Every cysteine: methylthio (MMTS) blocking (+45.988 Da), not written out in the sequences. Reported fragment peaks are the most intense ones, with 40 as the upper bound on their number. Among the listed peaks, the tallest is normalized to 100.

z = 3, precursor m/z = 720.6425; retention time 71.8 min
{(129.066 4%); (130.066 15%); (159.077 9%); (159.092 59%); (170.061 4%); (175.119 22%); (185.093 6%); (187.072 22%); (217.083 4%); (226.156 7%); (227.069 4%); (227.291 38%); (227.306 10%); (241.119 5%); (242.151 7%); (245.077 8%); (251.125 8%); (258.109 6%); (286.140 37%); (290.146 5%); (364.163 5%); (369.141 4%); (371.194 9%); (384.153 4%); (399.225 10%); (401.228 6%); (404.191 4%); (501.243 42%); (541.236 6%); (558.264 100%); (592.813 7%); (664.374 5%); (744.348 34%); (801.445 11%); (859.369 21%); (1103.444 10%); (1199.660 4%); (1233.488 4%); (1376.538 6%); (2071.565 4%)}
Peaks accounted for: y1 = 175.119, y2 = 290.146, y3 = 404.191, y4 = 501.243, y4++ = 251.125, y5 = 558.264, y6 = 744.348, y7 = 859.369, y9 = 1103.444, y12 = 1376.538, b2 = 187.072, b3 = 286.140, b4 = 399.225, y5-NH3 = 541.236, y6-NH3++ = 364.163, a2 = 159.077, int(SE) = 217.083, int(ED-H2O) = 227.069, int(LQ) = 242.151, int(ED) = 245.077, int(QE) = 258.109, int(LQE) = 371.194, int(GPND) = 384.153, Imm-W = 159.092
Putative peptide: DAVLQEQGSEDEDWGPNDR [99%]
Molecular formula: C88H130N26O38
Mass error: +0.8 ppm
Matched intensity: 77%
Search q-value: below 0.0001
Residues whose order the peaks leave open: D1-A2, Q5-Q7, G8-E10, D11-E12

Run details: Taxon: Arabidopsis thaliana. Protein digestion was performed with trypsin. How were the spectra acquired? On Orbitrap Exploris 480, using HCD.